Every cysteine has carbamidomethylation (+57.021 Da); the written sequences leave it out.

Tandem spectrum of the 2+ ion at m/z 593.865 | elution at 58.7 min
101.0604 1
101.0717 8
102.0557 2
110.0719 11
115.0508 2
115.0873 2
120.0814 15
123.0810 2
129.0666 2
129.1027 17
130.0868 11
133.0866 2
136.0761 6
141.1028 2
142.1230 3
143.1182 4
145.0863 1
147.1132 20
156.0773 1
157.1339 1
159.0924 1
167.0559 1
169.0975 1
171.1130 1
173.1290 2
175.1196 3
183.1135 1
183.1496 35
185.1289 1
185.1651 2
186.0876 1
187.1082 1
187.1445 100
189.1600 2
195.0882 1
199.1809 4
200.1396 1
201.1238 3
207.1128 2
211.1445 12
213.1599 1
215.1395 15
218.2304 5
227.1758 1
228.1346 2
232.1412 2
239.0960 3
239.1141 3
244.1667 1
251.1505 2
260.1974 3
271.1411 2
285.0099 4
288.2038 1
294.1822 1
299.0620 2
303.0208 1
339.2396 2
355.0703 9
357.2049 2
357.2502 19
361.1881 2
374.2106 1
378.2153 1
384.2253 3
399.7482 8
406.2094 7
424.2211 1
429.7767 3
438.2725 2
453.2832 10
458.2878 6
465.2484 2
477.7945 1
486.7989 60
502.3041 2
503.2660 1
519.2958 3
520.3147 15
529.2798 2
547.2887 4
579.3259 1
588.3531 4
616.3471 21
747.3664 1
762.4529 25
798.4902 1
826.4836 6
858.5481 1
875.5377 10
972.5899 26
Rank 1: TIPIK[GG]YPLK
Confidence: near certain
Chemical formula: C57H95N13O14; Theoretical neutral mass: 1185.7121 Da; Bonds covered: 7 of 8; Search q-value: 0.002; Source protein: Isoleucine--tRNA ligase, cytoplasmic (IARS1, P41252); Precursor neutral mass: 1185.715 Da
Peak labels: {"129.1027": "y1-H2O", "130.0868": "y1-NH3", "136.0761": "imm(Y)", "147.1132": "y1", "183.1496": "int. IP-CO", "187.1445": "a2", "211.1445": "int. IP", "215.1395": "b2", "260.1974": "y2", "294.1822": "b3-H2O", "339.2396": "y3-H2O", "357.2502": "y3", "374.2106": "int. YPL", "378.2153": "int. K[GG]Y-CO", "406.2094": "int. K[GG]Y", "438.2725": "y6²⁺", "453.2832": "int. PIK[GG]", "486.7989": "y7²⁺", "502.3041": "y4-H2O", "503.2660": "int. K[GG]YP", "519.2958": "int. IK[GG]Y", "520.3147": "y4", "616.3471": "int. PIK[GG]Y", "762.4529": "y5", "826.4836": "int. PIK[GG]YPL", "875.5377": "y6", "972.5899": "y7"}

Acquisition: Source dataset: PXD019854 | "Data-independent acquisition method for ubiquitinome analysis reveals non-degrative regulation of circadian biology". Source species: Homo sapiens. The study develops a data-independent acquisition workflow for antibody-enriched diGly (ubiquitin remnant) peptides and applies it to TNF signaling and the circadian ubiquitinome in human cell lines. Conditions of this sample: strain: U2OS; material: cells; treatment: MG132 (proteasome inhibitor); dose: 10 µM; time: 4 h; medium: DMEM with 10% fetal bovine serum; extract: diGly (K-ε-GG) antibody enrichment; fraction: pool P2. Digest: trypsin. The peptide ions were fragmented by HCD; the mass spectrometer was Q Exactive.